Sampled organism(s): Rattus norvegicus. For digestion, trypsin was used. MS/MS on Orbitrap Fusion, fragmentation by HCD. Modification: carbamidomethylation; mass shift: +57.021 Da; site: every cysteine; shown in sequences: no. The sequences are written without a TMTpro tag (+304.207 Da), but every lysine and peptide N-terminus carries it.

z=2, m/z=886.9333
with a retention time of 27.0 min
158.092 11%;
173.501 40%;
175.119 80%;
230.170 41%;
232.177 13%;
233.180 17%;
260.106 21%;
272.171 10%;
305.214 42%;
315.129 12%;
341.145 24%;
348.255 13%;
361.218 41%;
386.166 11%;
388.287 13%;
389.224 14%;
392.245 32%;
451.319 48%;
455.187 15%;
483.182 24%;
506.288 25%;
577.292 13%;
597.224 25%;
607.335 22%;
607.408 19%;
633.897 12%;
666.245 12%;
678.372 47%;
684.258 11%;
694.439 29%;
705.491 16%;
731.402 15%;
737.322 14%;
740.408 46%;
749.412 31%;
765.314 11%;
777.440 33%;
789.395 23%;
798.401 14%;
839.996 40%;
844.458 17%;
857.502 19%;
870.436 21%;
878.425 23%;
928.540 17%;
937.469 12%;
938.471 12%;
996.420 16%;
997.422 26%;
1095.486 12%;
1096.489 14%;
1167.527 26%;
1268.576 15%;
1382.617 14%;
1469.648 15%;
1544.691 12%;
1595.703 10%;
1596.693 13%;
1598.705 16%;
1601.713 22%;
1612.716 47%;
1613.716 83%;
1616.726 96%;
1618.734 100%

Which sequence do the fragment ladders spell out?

The precursor at m/z 886.9333 with charge 2+ has a neutral mass of 1771.852 Da.

For the y series, read from the C-terminus and start from water plus a proton (19.018):
y1 175.119: +156.101 = R
y(n) 361.218: +186.099 = possibly W, or S + V (order not shown)
y(n) 577.292: +216.074 = possibly D + T, or E + S (order not shown)
y(n) 737.322: +160.030 = C(+57.02)
y(n) 996.420: +259.098 = possibly C(+57.02) + V, or M + Q (order not shown)
y(n) 1095.486: +99.066 = V
Spacing between the final y ion and MH+: 677.37 = residues not identified by this step

The b ladder begins at 1.007 (a proton) and is read from the N-terminus:
b1 392.245: +391.238 = S with the terminal +304.21
b2 506.288: +114.043 = N
b3 607.335: +101.047 = T
b4 678.372: +71.037 = A
b5 777.440: +99.068 = V
b6 937.469: +160.029 = C(+57.02)

b 937.469 plus y 737.322 differs from the neutral mass plus two protons by 99.08 = V

Combined: SNTAVCVC[gap 216.074][gap 186.099]R. These steps give only the mass of each gap.

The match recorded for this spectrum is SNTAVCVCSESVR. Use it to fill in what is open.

SE weighs 216.075, for the gap of 216.074.
SV weighs 186.100, for the gap of 186.099.
Its calculated mass is 1771.852 Da, and the precursor gives 1771.852.

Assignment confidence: confident, 99%
Assigned peaks:
y1: 175.119
b4: 678.372
intact tag: 305.214
y3: 361.218
b5: 777.440
b1: 392.245
b2: 506.288
parent-NH3++: 878.425
b3: 607.335
y8: 996.420
y9 M+1: 1096.489
y6: 737.322
y5: 577.292
b6 M+1: 938.471
y9: 1095.486
b6: 937.469
y1-NH3: 158.092